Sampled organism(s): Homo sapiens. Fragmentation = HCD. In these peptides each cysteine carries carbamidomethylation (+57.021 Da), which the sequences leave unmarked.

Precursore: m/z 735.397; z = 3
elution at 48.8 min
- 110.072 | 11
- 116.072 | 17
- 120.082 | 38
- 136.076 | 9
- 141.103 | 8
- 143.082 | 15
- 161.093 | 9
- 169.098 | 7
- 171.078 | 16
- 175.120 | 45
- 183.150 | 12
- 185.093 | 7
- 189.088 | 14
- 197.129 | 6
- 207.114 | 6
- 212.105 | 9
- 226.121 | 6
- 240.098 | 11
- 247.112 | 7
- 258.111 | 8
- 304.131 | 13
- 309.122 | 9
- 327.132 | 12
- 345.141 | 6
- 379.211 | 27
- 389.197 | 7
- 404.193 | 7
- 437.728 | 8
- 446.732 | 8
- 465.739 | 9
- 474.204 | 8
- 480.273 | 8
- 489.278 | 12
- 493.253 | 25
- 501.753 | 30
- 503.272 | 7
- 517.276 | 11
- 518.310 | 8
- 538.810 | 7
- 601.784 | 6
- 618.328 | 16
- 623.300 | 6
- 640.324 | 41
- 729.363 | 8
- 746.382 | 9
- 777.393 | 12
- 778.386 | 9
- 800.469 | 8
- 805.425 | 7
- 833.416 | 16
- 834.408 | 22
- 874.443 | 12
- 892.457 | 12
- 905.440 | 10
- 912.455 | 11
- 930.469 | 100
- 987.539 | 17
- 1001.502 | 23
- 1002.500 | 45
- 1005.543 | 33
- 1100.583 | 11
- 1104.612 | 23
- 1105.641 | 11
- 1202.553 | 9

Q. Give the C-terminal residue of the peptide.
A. It is arginine (R).

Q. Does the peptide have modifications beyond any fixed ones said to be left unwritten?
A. None.

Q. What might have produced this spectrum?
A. PLGIHTGESIVVAPSQTLNDR - 0.99

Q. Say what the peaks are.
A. imm(H) 110.072 | int. AP-CO 141.103 | int. AP 169.098 | y1+ 175.120 | a2+ 183.150 | int. PS 185.093 | y3+ 404.193 | b9-H2O++ 437.728 | b9++ 446.732 | y8++ 465.739 | b10++ 503.272 | y4+ 517.276 | b5+ 518.310 | y5+ 618.328 | y6-NH3+ 729.363 | y6+ 746.382 | b8+ 805.425 | y7+ 833.416 | b9-H2O+ 874.443 | b9+ 892.457 | y8+ 930.469 | b10-H2O+ 987.539 | y9+ 1001.502 | b10+ 1005.543 | y10+ 1100.583 | b11+ 1104.612

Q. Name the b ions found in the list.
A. b5, b8, b9, b10 and b11.

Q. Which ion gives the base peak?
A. The m/z 930.469 peak is y8+, meaning the last 8 residues (PSQTLNDR), charge 1+.

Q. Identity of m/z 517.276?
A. m/z 517.276 is assigned as y4+, that is, the last 4 residues (LNDR), charge 1+.

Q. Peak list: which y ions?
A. y1, y3, y4, y5, y6, y7, y8, y9 and y10.